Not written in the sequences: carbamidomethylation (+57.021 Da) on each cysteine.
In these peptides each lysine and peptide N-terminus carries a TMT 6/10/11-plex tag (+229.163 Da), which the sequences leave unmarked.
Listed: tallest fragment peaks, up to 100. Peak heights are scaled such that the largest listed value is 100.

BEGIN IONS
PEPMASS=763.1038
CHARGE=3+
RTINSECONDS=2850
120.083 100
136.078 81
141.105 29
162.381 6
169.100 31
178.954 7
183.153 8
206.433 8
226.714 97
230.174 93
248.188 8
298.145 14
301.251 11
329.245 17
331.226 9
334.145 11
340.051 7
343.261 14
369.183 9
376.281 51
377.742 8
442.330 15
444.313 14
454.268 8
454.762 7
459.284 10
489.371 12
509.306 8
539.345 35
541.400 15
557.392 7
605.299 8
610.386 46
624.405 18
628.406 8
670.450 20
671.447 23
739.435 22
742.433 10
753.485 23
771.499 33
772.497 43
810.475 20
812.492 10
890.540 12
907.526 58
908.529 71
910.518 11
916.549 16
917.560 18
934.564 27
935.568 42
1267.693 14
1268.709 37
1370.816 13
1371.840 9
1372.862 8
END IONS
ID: VLVETYFADIPAEAYK - 99%
Elemental formula: C103[13C]8H169N19[15N]2O30; Calculated monoisotopic mass: 2286.2553 Da; Share of listed intensity explained: 59%; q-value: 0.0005
Labelled peaks:
120.083 → imm. F
136.078 → imm. Y
141.105 → internal PA-CO
169.100 → internal PA
230.174 → intact tag
298.145 → internal PAE
301.251 → a1
329.245 → b1
334.145 → internal FAD
369.183 → internal PAEA
376.281 → y1
442.330 → b2
454.268 → y6^2+
454.762 → y6^2+ isotope
539.345 → y2
541.400 → b3
610.386 → y3
670.450 → b4
739.435 → y4
753.485 → b5-H2O
771.499 → b5
810.475 → y5
907.526 → y6
916.549 → b6-H2O
934.564 → b6
1267.693 → b9

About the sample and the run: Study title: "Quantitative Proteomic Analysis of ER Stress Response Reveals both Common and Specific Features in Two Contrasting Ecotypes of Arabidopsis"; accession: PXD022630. Origin (species): Arabidopsis thaliana. Sample details: material: whole seedlings. The proteins underwent trypsin digestion. MS instrument: Q Exactive | fragmentation: HCD.